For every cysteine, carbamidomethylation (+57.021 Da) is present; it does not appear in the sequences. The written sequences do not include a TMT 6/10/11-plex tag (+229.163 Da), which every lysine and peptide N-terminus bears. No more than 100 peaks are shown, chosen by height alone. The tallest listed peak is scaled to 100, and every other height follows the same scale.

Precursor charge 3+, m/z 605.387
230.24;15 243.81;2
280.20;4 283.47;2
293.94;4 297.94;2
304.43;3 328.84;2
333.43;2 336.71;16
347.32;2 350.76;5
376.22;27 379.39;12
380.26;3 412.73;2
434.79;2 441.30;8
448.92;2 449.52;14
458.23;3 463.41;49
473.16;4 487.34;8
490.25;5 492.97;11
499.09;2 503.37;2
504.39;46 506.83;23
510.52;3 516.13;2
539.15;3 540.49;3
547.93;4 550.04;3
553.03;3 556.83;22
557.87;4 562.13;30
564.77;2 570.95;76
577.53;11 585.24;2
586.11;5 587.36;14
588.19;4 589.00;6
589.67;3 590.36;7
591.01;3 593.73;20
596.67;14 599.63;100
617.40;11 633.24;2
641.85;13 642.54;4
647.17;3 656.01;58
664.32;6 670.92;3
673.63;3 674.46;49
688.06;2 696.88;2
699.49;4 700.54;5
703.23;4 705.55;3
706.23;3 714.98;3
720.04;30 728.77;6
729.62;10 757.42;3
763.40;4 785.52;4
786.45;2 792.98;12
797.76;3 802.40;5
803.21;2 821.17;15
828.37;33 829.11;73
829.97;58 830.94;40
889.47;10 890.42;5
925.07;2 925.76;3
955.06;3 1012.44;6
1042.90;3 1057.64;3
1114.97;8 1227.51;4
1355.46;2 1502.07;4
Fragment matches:
- 376.22: y1
- 504.39: y2
- 617.40: y3
- 674.46: y4
- 802.40: y5
- 889.47: y6
- 1057.64: y8
- 587.36: b1
- 700.54: b2
- 757.42: b3
- 379.39: b3++
- 925.76: b5
- 463.41: b5++
- 506.83: b6++
- 570.95: b7++
- 656.01: b9++
- 720.04: b10++
- 487.34: y2-NH3
- 562.13: b7-H2O++
- 729.62: a3
- 588.19: b1 iso1
- 803.21: y5 iso1
- 890.42: y6 iso1
Ranked matches: {"KIGPASQGLQK": "99%"}
Mods: only the fixed ones
Calculated mass: 1813.1394 Da
Cleavages seen: 9 of 10
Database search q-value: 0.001
Stretches of unproven order: P4-A5

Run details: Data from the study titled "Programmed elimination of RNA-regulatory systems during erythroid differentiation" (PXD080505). Species listed for the study: Homo sapiens and Mus musculus. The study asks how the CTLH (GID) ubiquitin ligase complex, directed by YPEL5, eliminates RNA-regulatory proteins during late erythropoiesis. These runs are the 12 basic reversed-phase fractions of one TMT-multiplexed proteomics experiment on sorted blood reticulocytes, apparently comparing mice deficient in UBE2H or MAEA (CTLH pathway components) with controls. Sample conditions: material: sorted blood reticulocytes; method: TMT multiplexed, SPS-MS3 with FAIMS; fraction: BPRP fraction 07. Proteins were cut into peptides with trypsin. Fragmentation was carried out by CID. The fragment scans are low resolution (about ±0.5 m/z).